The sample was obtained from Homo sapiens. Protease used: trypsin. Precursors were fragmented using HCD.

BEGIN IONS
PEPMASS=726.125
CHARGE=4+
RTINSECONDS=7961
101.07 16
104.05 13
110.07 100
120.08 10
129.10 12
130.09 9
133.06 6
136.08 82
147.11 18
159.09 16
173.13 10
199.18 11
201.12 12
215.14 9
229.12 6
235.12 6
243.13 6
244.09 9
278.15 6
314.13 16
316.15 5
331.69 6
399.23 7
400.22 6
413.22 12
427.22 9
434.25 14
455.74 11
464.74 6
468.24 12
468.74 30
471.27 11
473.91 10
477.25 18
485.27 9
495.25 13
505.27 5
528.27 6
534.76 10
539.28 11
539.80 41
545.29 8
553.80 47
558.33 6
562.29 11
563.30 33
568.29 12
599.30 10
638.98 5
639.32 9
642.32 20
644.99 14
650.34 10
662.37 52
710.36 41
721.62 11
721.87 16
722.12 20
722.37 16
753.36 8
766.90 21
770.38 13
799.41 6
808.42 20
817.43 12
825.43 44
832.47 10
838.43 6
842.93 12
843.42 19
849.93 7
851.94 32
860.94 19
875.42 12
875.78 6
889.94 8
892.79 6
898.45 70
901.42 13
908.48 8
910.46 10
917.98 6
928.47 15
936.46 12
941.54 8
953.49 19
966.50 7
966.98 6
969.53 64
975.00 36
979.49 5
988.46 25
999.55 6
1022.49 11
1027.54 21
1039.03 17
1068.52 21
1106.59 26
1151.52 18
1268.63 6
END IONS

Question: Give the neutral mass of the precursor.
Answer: Evaluating 4 × (m/z − 1.00728) gives 2900.471 Da.

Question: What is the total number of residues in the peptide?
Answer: Number of residues: 24.

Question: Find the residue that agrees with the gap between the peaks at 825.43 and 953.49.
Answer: The match is glutamine (Q): gap 128.06, residue mass 128.06.

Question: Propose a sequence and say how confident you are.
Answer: {"LLRFQSSHHPTDITSLDQYVERMK": "99%"}

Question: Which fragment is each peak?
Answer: 110.07 = Imm-H; 136.08 = Imm-Y; 898.45 = y15^2; 969.53 = b8; 662.37 = y5; 553.80 = b9^2; 825.43 = y6; 710.36 = b12^2; 975.00 = b17^2; 563.30 = y4; 851.94 = b15-H2O^2; 468.74 = y7-NH3^2; 1106.59 = b9; 1068.52 = y8; 766.90 = b13^2; 808.42 = b14-H2O^2; 722.12 = parent-NH3^4+i; 860.94 = b15^2; 953.49 = y7; 477.25 = y7^2; 147.11 = y1; 1039.03 = b18^2; 101.07 = Imm-Q; 722.37 = parent-NH3^4+2i; 314.13 = PTD internal; 721.87 = parent-NH3^4; 644.99 = y16^3; 434.25 = y3; 104.05 = Imm-M; 817.43 = b14^2; 936.46 = y7-NH3; 201.12 = SL internal; 468.24 = y7-H2O^2; 129.10 = y1-H2O; 413.22 = y6^2; 199.18 = a2; 721.62 = parent-H2O^4; 650.34 = b17^3; 832.47 = b7; 173.13 = SL-CO internal; 534.76 = y8^2; 120.08 = Imm-F; 599.30 = y15^3; 473.91 = b12^3; 244.09 = DQ internal; 215.14 = IT internal; 130.09 = y1-NH3; 485.27 = b8^2; 427.22 = PTDI internal; 545.29 = b14^3; 908.48 = b16-H2O^2; 849.93 = y14^2; 229.12 = DI internal; 1268.63 = y10; 966.98 = y16^2; 528.27 = PTDIT internal; 278.15 = y2; 235.12 = HP internal; 331.69 = y5^2; 316.15 = SLD internal
Likely co-fragmented peptide: IEEREGITVYSMQFGGYAK, 3+, precursor 726.69. Ions: 243.13 = b2; 495.25 = y5; 642.32 = y6; 770.38 = y7; 901.42 = y8; 928.47 = b8; 988.46 = y9; 1027.54 = b9; 1151.52 = y10